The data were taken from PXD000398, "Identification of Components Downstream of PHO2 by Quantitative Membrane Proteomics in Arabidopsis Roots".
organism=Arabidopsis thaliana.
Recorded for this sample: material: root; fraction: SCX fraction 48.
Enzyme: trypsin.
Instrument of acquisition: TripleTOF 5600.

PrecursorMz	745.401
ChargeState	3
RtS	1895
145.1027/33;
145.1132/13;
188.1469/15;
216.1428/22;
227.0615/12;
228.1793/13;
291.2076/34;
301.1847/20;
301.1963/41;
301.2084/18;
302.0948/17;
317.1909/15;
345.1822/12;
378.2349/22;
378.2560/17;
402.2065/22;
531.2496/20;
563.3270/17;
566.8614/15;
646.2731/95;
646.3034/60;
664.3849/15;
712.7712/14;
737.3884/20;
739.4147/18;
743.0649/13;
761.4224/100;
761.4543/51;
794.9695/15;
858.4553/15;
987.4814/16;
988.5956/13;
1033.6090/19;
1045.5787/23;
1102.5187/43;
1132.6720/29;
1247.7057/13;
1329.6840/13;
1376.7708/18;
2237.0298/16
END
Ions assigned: y1 +K(itraq4) (291.2076), y4 +GQS (563.3270), y5 +T (664.3849), y6 +P (761.4224), y7 +K(itraq4) (1033.6090), y8 +V (1132.6720), y9 +D (1247.7057), y10 +E (1376.7708), y12²⁺ +VI (794.9695), b1 +(itraq4)-A (216.1428), b2 +E (345.1822), b3 +G (402.2065), b4 +E (531.2496), b5 +D (646.2731), b8 +VIE (987.4814), b9 +D (1102.5187), b11²⁺ +VK(itraq4) (737.3884), a1 (188.1469), a2 (317.1909), GED internal (302.0948)
Ranked matches:
- (itraq4)-AEGEDVIEDVK(itraq4)PTGQSK(itraq4) | 99%
Modified residues: an iTRAQ 4-plex tag on the N-terminus, an iTRAQ 4-plex tag on K11 and an iTRAQ 4-plex tag on K17
Formula: C87[13C]9H160N23[15N]3O34
Calculated mass: 2233.1803 Da
Share of listed intensity explained: 56%
Cleavages seen: 13 of 16
Taxon: Arabidopsis thaliana
Measured neutral mass: 2233.181 Da
Order not shown by the fragments: V6-I7, G14-S16